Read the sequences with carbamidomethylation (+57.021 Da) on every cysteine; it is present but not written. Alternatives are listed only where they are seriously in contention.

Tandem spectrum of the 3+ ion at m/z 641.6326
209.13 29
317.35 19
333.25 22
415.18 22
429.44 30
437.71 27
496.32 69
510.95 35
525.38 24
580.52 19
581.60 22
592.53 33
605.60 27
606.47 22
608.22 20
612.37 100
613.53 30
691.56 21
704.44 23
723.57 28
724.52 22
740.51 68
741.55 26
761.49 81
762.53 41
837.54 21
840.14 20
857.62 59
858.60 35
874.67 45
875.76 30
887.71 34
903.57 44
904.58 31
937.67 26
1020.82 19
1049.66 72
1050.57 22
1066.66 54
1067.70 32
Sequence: AYQDRYHDLGAHYSAR, 90%
Molecular formula: C84H119N27O26; Monoisotopic mass: 1921.8820 Da; Precursor mass error: -3.1 ppm; Explained intensity: 36%; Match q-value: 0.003; Measured neutral mass: 1921.876 Da; Order not shown by the fragments: A1-D4, R5-D8, S14-R16
Peaks accounted for:
y3+ 333.25
y4+ 496.32
y5++ 317.35
y6+ 704.44
y7+ 761.49
y8+ 874.67
y8++ 437.71
y12++ 723.57
b8+ 1049.66
b8++ 525.38
y7+ M+1 762.53
y8+ M+1 875.76
b8+ M+1 1050.57

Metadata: The analysed material came from Ovis aries. Cleaved with trypsin. The instrument was LTQ Orbitrap Velos. The fragment scans are low resolution (about ±0.5 m/z).